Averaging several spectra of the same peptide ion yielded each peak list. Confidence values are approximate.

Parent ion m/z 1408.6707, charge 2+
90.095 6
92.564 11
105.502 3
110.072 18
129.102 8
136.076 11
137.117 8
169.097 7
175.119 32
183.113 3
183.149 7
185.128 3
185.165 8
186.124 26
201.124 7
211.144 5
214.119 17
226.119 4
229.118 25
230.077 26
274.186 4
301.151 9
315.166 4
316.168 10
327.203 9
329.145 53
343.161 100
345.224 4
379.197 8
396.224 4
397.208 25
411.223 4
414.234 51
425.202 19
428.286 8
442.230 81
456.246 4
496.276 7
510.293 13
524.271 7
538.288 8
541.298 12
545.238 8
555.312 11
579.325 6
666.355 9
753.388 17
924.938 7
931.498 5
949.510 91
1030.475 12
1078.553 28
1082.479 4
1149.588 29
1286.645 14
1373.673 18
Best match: IDNVLVCPNSN[Deamidated]C[Carbamidomethyl]ISHAEPVSSSFAVR (prob. 0.60); else IDNVLVCPN[Deamidated]SNC[Carbamidomethyl]ISHAEPVSSSFAVR (prob. 0.40)
Fragment annotation for the first candidate:
90.095 6 n/a
92.564 11 n/a
105.502 3 n/a
110.072 18 immonium H
129.102 8 n/a
136.076 11 n/a
137.117 8 n/a
169.097 7 n/a
175.119 32 y1
183.113 3 n/a
183.149 7 n/a
185.128 3 n/a
185.165 8 n/a
186.124 26 NV-CO internal
201.124 7 a2
211.144 5 n/a
214.119 17 NV internal
226.119 4 n/a
229.118 25 b2
230.077 26 DN internal
274.186 4 y2
301.151 9 n/a
315.166 4 a3
316.168 10 LVC internal
327.203 9 NVL internal
329.145 53 DNV internal
343.161 100 b3
345.224 4 y3
379.197 8 n/a
396.224 4 n/a
397.208 25 AEPV internal
411.223 4 n/a
414.234 51 a4
425.202 19 b4-NH3
428.286 8 n/a
442.230 81 b4
456.246 4 n/a
496.276 7 n/a
510.293 13 n/a
524.271 7 n/a
538.288 8 b5-NH3
541.298 12 n/a
545.238 8 n/a
555.312 11 b5
579.325 6 y5
666.355 9 y6
753.388 17 y7
924.938 7 y17²⁺
931.498 5 y9-H2O
949.510 91 y9
1030.475 12 y19²⁺
1078.553 28 y10
1082.479 4 n/a
1149.588 29 y11
1286.645 14 y12
1373.673 18 y13

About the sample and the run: In terms of species, the sample is from Escherichia coli. Note that fragmentation was by HCD.